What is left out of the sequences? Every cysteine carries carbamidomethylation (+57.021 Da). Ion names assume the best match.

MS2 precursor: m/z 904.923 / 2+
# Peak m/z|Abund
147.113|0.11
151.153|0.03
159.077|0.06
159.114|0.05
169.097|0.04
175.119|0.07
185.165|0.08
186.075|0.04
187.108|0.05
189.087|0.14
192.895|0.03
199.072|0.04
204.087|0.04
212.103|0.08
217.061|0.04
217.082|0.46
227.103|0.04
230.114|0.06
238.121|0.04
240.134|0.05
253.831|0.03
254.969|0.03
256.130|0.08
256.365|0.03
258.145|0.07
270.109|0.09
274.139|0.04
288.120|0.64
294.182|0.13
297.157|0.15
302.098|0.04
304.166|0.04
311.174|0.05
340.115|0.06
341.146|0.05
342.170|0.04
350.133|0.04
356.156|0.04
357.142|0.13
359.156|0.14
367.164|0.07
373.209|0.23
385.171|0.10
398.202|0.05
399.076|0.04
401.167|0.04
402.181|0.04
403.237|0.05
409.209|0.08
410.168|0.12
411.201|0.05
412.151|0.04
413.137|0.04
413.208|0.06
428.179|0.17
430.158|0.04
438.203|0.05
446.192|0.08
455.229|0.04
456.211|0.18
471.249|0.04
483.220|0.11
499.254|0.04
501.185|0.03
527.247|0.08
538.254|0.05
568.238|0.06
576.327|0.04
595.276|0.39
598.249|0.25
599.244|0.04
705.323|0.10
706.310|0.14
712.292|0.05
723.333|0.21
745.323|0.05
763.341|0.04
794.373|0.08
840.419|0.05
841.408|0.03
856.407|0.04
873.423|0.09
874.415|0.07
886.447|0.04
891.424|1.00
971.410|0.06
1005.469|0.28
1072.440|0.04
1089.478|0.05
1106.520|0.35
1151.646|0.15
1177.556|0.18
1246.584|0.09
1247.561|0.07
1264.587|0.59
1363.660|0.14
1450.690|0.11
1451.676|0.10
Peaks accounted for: 147.113: y1 | 294.182: y2 | 409.209: y3 | 538.254: y4 | 595.276: y5 | 723.333: y6 | 794.373: y7 | 891.424: y8 | 1005.469: y9 | 1106.520: y10 | 1177.556: y11 | 1264.587: y12 | 1363.660: y13 | 1450.690: y14 | 217.082: b2 | 288.120: b3 | 359.156: b4 | 446.192: b5 | 705.323: y6-H2O | 706.310: y6-NH3 | 873.423: y8-H2O | 1089.478: y10-NH3 | 1246.584: y12-H2O | 1247.561: y12-NH3 | 199.072: b2-H2O | 270.109: b3-H2O | 341.146: b4-H2O | 428.179: b5-H2O | 527.247: b6-H2O | 189.087: a2 | 159.077: AS internal | 159.114: SV-CO internal | 169.097: PA internal | 187.108: SV internal | 212.103: NP internal | 230.114: AAS internal | 240.134: ASV-H2O internal | 256.130: SVS-H2O internal | 258.145: ASV internal | 274.139: SVS internal | 297.157: PAQ internal | 302.098: GED internal | 411.201: NPAQ internal | 430.158: QGED internal | 483.220: PAQGE internal | 598.249: PAQGED internal
What it could be: {"SEAASVSATNPAQGEDFK": "99%"}
Mods: none | Elemental formula: C75H117N21O31 | Monoisotopic mass: 1807.8224 Da | Share of listed intensity explained: 71% | Cleavages seen: 16 of 17 | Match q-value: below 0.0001 | Organism: Zalophus californianus | Order not shown by the fragments: S1-E2

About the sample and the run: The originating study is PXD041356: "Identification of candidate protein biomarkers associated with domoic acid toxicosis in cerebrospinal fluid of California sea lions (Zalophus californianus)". The biological source of the sample is Zalophus californianus. Proteomics of cerebrospinal fluid from stranded California sea lions to find candidate biomarkers of domoic acid toxicosis. Animals were grouped as acute toxicosis (n=8), chronic toxicosis (n=19) or no toxicosis (n=13), with 40 post-mortem CSF samples analysed label-free. The sample: material: cerebrospinal fluid; setting: stranded animals in rehabilitation, collected post-mortem. Cleaved with trypsin. The instrument was Orbitrap Fusion Lumos.